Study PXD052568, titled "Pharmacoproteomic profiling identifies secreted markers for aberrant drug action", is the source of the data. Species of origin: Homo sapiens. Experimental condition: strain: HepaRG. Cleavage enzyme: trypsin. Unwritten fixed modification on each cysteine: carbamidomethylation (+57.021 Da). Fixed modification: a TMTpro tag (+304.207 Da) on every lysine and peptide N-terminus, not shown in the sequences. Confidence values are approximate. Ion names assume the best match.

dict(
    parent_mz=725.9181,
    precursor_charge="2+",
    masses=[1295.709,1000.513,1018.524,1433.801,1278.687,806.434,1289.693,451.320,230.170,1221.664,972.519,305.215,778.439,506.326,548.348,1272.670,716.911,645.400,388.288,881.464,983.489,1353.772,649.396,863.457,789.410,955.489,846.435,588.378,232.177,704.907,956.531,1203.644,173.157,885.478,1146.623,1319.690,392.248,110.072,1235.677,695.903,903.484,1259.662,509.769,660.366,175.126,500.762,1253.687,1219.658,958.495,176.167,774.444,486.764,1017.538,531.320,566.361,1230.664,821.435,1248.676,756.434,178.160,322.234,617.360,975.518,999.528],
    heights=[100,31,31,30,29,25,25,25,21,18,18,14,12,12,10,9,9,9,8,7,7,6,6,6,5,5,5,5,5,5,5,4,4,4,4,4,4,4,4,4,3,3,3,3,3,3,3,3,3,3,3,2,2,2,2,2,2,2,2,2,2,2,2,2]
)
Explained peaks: 451.320 y1 | 588.378 y2 | 645.400 y3 | 774.444 y4 | 903.484 y5 | 392.248 b1 | 548.348 b2 | 806.434 b4 | 863.457 b5 | 1000.513 b6 | 500.762 b6²⁺ | 756.434 y4-H2O | 885.478 y5-H2O | 531.320 b2-NH3 | 660.366 b3-NH3 | 789.410 b4-NH3 | 846.435 b5-NH3 | 983.489 b6-NH3 | 649.396 a3 | 778.439 a4 | 972.519 a6 | 716.911 parent-H2O²⁺ | 110.072 imm(H) | 305.215 tag ion
Likeliest peptide: SREEGHK (prob. 0.99)
Chemical formula: C49[13C]14H105N15[15N]4O19 | Theoretical neutral mass: 1449.8185 Da | Precursor error: +2.2 ppm | Intensity explained: 36% | Cleavages seen: 6 of 6 | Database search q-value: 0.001 | Protein's organism: Homo sapiens | Neutral mass: 1449.822 Da | Stretches of unproven order: none